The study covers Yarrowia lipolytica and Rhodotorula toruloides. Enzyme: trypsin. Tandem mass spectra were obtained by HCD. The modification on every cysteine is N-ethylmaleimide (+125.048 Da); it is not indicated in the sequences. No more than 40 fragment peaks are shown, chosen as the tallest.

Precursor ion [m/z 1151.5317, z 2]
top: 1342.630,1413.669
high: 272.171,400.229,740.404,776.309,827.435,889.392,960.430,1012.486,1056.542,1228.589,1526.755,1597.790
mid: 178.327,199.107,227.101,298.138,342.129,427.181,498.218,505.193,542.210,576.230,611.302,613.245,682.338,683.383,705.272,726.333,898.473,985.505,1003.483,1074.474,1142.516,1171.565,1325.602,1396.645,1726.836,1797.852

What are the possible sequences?
YDPEAEALANGDASASGPSVQPR
Confidence: very high, 99%

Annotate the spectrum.
PE-CO internal (199.11) | PE internal (227.10) | y2 (272.17) | PEA internal (298.14) | DPE internal (342.13) | y3 (400.23) | PEAE internal (427.18) | PEAEA internal (498.22) | b4 (505.19) | b5 (576.23) | PEAEAL internal (611.30) | y6 (683.38) | b6 (705.27) | y7 (740.40) | b7 (776.31) | y8 (827.44) | b8 (889.39) | y9 (898.47) | b9 (960.43) | y10 (985.51) | y21-H2O^2 (1003.48) | y21^2 (1012.49) | y11 (1056.54) | b10 (1074.47) | precursor-H2O^2 (1142.52) | y12 (1171.57) | y13 (1228.59) | y14-NH3 (1325.60) | y14 (1342.63) | y15-NH3 (1396.65) | y15 (1413.67) | y16 (1526.76) | y17 (1597.79) | y18 (1726.84)

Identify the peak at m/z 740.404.
Ion y7 is the peak at m/z 740.404: the last 7 residues (GPSVQPR), charge 1+.

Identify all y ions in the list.
y2, y3, y6, y7, y8, y9, y10, y11, y12, y13, y14, y15, y16, y17, y18 and y21.